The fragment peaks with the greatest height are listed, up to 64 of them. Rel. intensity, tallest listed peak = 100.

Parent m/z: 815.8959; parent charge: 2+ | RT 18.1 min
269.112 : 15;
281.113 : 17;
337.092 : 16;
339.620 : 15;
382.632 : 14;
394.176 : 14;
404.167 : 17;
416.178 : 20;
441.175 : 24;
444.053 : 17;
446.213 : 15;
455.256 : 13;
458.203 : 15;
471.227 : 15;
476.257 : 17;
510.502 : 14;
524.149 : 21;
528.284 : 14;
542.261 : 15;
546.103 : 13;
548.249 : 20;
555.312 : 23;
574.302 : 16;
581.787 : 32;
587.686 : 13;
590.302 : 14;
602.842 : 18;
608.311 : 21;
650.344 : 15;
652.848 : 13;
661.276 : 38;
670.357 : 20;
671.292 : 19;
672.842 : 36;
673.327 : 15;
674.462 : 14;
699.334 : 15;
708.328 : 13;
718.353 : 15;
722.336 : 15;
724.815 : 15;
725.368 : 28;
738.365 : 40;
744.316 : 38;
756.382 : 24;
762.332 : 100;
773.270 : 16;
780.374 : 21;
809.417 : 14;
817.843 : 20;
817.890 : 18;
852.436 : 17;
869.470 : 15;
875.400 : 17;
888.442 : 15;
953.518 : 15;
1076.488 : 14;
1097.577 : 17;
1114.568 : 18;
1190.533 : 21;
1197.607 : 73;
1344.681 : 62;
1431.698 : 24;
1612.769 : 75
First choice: IDVLNNSLTGSTFSY
Probability: 0.99
Other possibilities: n/a
Molecular formula: C72H111N17O26
Explained intensity: 39%
Bond coverage: 8 of 14
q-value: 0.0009
Precursor neutral mass: 1629.777 Da
Order taken from the database: I1-L4, N6-S7, G10-S11, S14-Y15
Fragment annotation: 269.112 [y2] | 416.178 [y3] | 555.312 [b5] | 661.276 [y6] | 738.365 [b7-H2O] | 744.316 [y7-H2O] | 756.382 [b7] | 762.332 [y7] | 852.436 [b8-NH3] | 869.470 [b8] | 875.400 [y8] | 1076.488 [y10] | 1114.568 [b11] | 1190.533 [y11] | 1197.607 [b12-H2O] | 1344.681 [b13-H2O] | 1431.698 [b14-H2O]

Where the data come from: Proteolysis was carried out with trypsin. Spectra were acquired by CID fragmentation; the instrument was timsTOF Pro.